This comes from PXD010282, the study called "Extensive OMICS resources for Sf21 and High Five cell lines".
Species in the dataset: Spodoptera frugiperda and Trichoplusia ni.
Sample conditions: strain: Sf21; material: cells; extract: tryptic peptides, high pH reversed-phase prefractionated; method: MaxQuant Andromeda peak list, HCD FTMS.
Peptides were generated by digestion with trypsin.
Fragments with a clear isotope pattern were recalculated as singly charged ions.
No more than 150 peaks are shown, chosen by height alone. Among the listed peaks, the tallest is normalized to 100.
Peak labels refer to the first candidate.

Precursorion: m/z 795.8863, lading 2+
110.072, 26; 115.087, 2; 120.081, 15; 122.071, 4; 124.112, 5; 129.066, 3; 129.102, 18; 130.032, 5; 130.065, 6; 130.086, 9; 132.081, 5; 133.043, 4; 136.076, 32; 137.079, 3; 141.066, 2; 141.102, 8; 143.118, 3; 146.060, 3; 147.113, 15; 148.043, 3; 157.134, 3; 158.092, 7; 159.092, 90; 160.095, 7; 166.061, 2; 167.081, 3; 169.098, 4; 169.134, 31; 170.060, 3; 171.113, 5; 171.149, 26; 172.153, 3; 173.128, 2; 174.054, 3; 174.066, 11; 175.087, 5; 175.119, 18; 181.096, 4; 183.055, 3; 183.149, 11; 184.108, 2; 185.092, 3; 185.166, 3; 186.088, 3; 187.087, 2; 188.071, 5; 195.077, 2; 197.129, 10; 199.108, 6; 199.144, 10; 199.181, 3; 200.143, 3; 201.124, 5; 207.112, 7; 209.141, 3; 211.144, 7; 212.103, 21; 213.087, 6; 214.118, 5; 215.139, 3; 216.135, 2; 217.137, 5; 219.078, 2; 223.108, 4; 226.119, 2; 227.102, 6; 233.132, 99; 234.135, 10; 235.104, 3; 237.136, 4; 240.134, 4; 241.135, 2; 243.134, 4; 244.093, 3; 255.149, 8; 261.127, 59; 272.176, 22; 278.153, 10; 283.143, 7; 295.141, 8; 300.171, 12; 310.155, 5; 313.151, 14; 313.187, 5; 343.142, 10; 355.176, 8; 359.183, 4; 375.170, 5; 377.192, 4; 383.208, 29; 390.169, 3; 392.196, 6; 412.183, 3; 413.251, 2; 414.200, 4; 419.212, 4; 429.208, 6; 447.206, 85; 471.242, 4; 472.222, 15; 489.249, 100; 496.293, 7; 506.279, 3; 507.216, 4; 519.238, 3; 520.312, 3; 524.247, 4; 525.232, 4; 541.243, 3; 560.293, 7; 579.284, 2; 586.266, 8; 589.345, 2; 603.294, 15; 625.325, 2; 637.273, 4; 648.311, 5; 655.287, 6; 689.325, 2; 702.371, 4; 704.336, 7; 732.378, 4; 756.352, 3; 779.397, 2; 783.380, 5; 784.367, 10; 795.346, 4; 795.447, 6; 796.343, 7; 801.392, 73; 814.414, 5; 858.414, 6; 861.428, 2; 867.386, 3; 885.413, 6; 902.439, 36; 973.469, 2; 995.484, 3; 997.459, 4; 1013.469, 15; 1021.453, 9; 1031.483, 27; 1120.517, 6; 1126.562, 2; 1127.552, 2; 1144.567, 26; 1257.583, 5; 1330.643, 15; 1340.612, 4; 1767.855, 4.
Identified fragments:
147.113 y1 +K
278.153 y2 +M
392.196 y3 +N
489.249 y4 +P
603.294 y5 +N
704.336 y6 +T
801.392 y7 +P
902.439 y8 +T
1031.483 y9 +E
1144.567 y10 +L
1330.643 y11 +W
261.127 b2 +M[Oxidation]L
447.206 b3 +W
560.293 b4 +L
129.102 y1-H2O
130.086 y1-NH3
375.170 y3-NH3
471.242 y4-H2O
472.222 y4-NH3
586.266 y5-NH3
783.380 y7-H2O
784.367 y7-NH3
885.413 y8-NH3
1013.469 y9-H2O
1126.562 y10-H2O
197.129 b2-CH4SO
383.208 b3-CH4SO
496.293 b4-CH4SO
233.132 a2
419.212 a3
171.113 int TP-CO
181.096 int TP-H2O
184.108 int NP-CO
199.108 int TP
212.103 int NP
215.139 int LE-CO
243.134 int LE
272.176 int LW-CO
295.141 int PTN-H2O
300.171 int LW
313.151 int PTN
343.142 int PNM
414.200 int TPTN
524.247 int PTNPN
655.287 int PTNPNM
159.092 imm(W)
160.095 imm(W) isotope
234.135 a2 isotope
Possible identities:
1) M[Oxidation]LWLETPTNPNMK [99%]
Modifications: oxidation on M1
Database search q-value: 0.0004
Taxon: Spodoptera frugiperda
Neutral mass: 1589.758 Da